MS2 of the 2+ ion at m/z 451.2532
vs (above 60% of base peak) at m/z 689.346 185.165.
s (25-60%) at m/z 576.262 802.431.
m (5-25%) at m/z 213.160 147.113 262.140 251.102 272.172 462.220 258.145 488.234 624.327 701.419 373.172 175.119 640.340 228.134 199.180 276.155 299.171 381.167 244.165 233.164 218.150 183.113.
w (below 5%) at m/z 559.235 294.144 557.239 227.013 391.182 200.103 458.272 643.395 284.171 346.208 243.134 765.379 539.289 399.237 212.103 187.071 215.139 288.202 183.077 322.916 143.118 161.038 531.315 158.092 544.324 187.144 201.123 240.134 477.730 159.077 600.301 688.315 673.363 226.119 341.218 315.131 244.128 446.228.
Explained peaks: 147.113 (y1); 185.165 (a2); 213.160 (b2); 228.134 (LN internal); 244.128 (y2-H2O); 262.140 (y2); 299.171 (LNA internal); 315.131 (NAE internal); 341.218 (LLN internal); 373.172 (y3-H2O); 391.182 (y3); 462.220 (y4); 559.235 (y5-NH3); 576.262 (y5); 689.346 (y6); 802.431 (y7)
Interpretation: VLLNAEDK (confident, 99%)
Modifications: none | Molecular formula: C39H68N10O14 | Theoretical neutral mass: 900.4916 Da | Mass error: +0.2 ppm | Protein's organism: Mus musculus | Order taken from the database: none

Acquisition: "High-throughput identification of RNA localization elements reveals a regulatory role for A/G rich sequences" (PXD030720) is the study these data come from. The sample was taken from Mus musculus. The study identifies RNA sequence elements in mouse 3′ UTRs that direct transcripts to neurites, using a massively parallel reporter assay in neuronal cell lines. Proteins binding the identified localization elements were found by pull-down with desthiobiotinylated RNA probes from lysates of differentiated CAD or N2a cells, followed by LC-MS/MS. Desthiobiotinylated in vitro transcribed RNA probes on streptavidin beads incubated with differentiated CAD or N2a cell lysate; eluates TCA-precipitated, microwave-assisted trypsin digestion; nanoAcquity UPLC with Q Exactive, HCD; MaxQuant label-free. Recorded for this sample: material: RNA pull-down eluate from differentiated neuronal cell lysate; extract: desthiobiotinylated RNA affinity purification. Proteins were proteolysed with trypsin. MS used: Q Exactive HF. Where isotope peaks gave a fragment's charge, it was converted to its singly charged m/z.